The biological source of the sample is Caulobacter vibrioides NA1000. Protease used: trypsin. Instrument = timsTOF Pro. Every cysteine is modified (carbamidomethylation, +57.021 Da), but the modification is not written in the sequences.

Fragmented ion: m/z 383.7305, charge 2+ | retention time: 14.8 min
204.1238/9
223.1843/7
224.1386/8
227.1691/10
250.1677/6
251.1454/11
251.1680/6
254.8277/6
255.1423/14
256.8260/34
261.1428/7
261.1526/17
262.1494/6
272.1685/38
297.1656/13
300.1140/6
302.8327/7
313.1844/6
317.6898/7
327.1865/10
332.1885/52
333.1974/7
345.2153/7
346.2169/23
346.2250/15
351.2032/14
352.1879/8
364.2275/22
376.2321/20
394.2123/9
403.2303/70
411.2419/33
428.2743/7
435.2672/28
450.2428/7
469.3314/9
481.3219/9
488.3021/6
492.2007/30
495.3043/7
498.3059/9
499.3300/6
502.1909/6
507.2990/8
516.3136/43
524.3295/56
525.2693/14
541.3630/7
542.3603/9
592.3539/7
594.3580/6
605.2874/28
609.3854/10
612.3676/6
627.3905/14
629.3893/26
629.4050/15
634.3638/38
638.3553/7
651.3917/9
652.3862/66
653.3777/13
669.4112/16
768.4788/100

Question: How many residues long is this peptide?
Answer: Length: 8 residues.

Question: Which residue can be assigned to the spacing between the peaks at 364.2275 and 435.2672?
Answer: The spacing comes out at 71.0397. That corresponds to alanine (A), residue mass 71.0371.

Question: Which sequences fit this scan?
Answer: HLIAAGGK
Conf.: 98%
Next best: n/a

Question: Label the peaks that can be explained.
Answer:
- y3, 261.1526
- y4, 332.1885
- y5, 403.2303
- y6, 516.3136
- y7, 629.4050
- b2, 251.1454
- b3, 364.2275
- b4, 435.2672
- y7-NH3, 612.3676
- b3-H2O, 346.2250
- b5-H2O, 488.3021
- internal IAAG, 313.1844

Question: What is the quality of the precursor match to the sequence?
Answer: m/z (calc) = 383.7321; error = -4.3 ppm.

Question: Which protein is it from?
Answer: Octaprenyl diphosphate synthase (CCNA_02198, A0A0H3C986), residues 50 to 57.

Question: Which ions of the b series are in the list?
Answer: b2, b3 and b4.